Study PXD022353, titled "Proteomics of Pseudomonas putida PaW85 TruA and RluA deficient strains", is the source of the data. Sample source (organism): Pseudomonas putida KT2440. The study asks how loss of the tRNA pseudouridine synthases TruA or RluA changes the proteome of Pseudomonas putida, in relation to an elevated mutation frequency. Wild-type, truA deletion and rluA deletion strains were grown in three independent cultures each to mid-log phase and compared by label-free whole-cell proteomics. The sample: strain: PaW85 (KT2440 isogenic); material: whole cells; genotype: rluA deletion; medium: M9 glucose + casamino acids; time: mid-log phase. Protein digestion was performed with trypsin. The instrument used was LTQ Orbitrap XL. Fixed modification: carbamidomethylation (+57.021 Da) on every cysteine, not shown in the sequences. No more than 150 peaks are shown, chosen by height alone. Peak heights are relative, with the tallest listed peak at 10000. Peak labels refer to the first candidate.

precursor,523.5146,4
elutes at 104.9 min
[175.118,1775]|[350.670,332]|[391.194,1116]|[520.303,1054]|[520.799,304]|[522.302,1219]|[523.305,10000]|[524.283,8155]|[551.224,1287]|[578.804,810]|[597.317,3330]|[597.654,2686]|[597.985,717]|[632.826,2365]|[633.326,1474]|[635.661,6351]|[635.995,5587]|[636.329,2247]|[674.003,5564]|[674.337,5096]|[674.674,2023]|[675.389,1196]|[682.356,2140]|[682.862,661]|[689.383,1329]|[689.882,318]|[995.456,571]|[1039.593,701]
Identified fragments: 175.118 [y1] | 391.194 [y3] | 551.224 [y4] | 597.317 [b11++] | 632.826 [y10++] | 633.326 [y10++ M+1] | 635.661 [y16+++] | 635.995 [y16+++ M+1] | 636.329 [y16+++ M+2] | 674.003 [y17+++] | 674.337 [y17+++ M+1] | 674.674 [y17+++ M+2] | 682.356 [y11++] | 682.862 [y11++ M+1] | 689.383 [b13++] | 689.882 [b13++ M+1] | 995.456 [y8]
Proposed peptide: ADDGRNVVIRPLAYCSER (99%)
Mass error: -1.6 ppm; Explained intensity: 61%; Bonds covered: 10 of 17; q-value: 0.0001; Source protein: tRNA-cytidine(32) 2-sulfurtransferase (ttcA, Q88MD2); Protein positions: 170-187; Taxon: Pseudomonas putida; Order taken from the database: D3-V7, I9-R10, L12-A13, S16-E17